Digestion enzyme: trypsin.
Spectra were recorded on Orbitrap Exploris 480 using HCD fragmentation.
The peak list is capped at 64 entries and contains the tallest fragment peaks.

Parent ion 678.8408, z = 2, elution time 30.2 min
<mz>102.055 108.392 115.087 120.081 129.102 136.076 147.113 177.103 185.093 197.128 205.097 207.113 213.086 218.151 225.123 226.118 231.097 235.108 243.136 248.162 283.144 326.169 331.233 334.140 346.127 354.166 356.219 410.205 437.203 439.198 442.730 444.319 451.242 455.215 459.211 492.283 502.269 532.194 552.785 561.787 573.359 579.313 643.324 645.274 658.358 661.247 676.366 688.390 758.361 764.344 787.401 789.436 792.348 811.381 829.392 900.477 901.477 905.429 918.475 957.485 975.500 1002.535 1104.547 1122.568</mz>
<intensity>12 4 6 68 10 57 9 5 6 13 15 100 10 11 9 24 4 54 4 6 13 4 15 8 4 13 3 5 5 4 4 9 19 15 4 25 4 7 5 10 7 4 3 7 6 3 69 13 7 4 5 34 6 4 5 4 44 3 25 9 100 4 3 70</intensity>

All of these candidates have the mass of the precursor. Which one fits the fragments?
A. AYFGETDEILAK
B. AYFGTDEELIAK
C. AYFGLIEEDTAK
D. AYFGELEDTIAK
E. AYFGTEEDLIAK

The answer is A. Counting the matched b and y ions gives 14 for A, 12 for B, 9 for C, 11 for D and 12 for E.

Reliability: firm, 99%
Fragment annotation: y9 (975.500), a2 (207.113), y10 (1122.568), imm. F (120.081), imm. Y (136.076), b2 (235.108), y7 (789.436), y8 (918.475), internal-FG (205.097), y3 (331.233), y6 (688.390), imm. E (102.055), y2 (218.151), y1-18 (129.102), internal-ET-18 (213.086), y10^2+ (561.787), internal-EI-18 (225.123), y1 (147.113), y9-18 (957.485), y4 (444.319), internal-FGE (334.140), y5 (573.359), internal-FG-28 (177.103), y10-18^2+ (552.785), internal-ET (231.097), internal-TDEI (459.211), internal-ETD (346.127), y8-18 (900.477), internal-EI (243.136), b4 (439.198), y11^2+ (643.324), internal-EIL (356.219), y10-18 (1104.547)